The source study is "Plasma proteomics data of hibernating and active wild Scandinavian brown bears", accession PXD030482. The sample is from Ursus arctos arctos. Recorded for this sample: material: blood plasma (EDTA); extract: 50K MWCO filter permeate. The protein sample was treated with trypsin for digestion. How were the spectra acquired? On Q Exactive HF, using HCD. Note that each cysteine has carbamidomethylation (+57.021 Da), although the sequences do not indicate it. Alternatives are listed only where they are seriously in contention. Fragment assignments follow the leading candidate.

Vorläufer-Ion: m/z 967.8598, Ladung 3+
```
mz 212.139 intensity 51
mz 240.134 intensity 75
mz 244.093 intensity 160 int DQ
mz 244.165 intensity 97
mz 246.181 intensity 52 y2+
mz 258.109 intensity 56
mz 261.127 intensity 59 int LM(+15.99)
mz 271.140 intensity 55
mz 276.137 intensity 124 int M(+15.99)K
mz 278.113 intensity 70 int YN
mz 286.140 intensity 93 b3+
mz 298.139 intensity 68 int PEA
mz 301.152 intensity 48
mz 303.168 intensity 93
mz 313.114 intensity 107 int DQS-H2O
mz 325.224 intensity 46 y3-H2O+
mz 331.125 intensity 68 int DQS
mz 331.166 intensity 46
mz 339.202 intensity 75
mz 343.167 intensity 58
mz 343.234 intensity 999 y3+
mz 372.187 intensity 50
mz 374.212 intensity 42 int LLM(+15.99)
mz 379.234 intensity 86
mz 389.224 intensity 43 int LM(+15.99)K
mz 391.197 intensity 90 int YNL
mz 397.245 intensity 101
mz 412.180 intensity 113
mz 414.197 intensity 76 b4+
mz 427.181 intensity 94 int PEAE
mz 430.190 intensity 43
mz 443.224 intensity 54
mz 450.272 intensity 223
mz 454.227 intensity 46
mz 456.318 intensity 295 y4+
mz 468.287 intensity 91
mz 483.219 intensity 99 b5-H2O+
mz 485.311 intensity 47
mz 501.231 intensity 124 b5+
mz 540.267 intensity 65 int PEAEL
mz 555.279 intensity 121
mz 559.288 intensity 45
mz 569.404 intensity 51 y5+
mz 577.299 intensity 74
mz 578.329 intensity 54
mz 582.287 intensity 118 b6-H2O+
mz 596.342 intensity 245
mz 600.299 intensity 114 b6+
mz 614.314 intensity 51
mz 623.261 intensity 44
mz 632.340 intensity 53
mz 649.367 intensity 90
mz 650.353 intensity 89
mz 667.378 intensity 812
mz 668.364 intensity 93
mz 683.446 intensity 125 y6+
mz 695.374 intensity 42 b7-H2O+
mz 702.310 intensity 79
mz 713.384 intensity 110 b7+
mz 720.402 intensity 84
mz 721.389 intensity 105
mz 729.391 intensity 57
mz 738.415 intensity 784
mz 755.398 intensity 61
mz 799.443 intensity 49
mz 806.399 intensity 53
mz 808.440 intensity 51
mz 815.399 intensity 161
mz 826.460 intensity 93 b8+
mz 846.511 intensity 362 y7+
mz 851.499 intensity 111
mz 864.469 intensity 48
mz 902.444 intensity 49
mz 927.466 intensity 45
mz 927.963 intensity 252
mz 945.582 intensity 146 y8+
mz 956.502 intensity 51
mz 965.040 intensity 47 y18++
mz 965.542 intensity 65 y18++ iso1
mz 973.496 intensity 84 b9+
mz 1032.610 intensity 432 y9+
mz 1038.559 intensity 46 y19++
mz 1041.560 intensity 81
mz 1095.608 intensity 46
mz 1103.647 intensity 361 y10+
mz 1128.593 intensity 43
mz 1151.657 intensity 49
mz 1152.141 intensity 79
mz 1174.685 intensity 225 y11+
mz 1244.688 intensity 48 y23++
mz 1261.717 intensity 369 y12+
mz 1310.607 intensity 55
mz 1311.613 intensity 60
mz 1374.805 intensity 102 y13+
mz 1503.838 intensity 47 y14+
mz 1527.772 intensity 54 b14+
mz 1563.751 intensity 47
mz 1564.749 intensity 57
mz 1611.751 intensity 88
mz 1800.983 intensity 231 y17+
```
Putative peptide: AVDQSVLLM(+15.99)KPEAELSAASVYNLLPVK
Probability correct: 99%
Next best: none found
Calculated monoisotopic mass: 2900.5569 Da; Precursor error: +0.2 ppm; Intensity explained: 51%; Bonds covered: 21 of 26; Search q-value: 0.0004